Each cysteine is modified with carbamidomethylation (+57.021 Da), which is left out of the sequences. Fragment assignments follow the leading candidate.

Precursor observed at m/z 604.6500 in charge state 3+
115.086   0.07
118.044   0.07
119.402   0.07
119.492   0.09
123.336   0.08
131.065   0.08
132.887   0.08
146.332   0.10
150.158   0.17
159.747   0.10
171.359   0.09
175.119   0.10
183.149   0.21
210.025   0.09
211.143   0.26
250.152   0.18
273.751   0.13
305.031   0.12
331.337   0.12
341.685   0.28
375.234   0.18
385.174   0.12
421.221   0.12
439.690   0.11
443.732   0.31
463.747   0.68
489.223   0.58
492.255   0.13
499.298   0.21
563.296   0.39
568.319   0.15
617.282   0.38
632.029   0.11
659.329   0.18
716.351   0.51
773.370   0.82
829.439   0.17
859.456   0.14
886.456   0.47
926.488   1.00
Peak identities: 175.12 y1 +R, 489.22 y4 +GPC, 617.28 y5 +Q, 716.35 y6 +V, 829.44 y7 +I, 926.49 y8 +P, 463.75 y8 2+, 499.30 b5, 250.15 b5 2+, 659.33 b6 +C, 773.37 b7 +N, 886.46 b8 +L, 443.73 b8 2+, 492.26 b9 2+ +P, 183.15 int LP-CO, 211.14 int LP
Likeliest peptide: RTVAACNLPIVQGPCR (confidence 0.99)
Modified residues: only the fixed ones
Mass error: -0.7 ppm
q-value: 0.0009
Measured neutral mass: 1810.928 Da
Specificity: one end was not made by the enzyme
Stretches of unproven order: R1-A5, G13-C15

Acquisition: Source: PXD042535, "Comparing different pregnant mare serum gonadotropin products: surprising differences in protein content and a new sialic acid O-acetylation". The origin of the sample is Equus caballus. Sample details: material: pregnant mare serum gonadotropin product; product: company C. Cleaved with trypsin. These spectra were measured on Q Exactive.